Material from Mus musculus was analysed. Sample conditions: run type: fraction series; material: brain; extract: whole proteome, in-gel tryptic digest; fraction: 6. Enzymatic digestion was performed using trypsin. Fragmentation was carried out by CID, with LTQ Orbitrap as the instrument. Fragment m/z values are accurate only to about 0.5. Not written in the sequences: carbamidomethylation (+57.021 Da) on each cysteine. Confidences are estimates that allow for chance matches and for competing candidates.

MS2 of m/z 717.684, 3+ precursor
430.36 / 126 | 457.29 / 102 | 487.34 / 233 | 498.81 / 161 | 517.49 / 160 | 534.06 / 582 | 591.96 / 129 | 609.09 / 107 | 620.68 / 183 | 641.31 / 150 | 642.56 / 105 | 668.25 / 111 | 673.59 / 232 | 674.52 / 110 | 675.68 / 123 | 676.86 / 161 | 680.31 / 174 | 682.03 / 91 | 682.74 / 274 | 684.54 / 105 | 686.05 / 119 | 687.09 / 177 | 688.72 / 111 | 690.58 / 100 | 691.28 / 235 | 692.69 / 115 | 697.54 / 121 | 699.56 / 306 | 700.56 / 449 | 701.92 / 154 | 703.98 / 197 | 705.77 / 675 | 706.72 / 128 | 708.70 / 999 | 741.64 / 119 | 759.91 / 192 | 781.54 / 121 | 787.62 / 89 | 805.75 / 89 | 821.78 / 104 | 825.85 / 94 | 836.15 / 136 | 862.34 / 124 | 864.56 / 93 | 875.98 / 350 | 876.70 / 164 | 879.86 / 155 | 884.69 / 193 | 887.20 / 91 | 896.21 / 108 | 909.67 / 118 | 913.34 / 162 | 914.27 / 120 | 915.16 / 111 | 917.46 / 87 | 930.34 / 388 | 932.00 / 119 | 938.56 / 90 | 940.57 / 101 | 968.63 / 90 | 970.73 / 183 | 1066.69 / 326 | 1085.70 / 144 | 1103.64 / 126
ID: WEIAAAAAETAPTSTYSSPAR, high
Mods: none | Molecular formula: C94H143N25O33 | Monoisotopic mass: 2150.0280 Da | Share of listed intensity explained: 18% | Bonds covered: 7 of 20 | From protein: Heat shock protein 12A (Hspa12a, A0A494B917) | Neutral mass: 2150.030 Da | Residues the ladder does not order: W1-A8, E9-A11, T13-S14, S18-R21
Peaks accounted for: 534.06 (y10^2), 1066.69 (y10), 680.31 (y6), 517.49 (y5), 1085.70 (b11), 591.96 (b12^2), 430.36 (y4), 781.54 (y7), 686.05 (b14^2), 642.56 (b13^2 or b6), 684.54 (y13^2)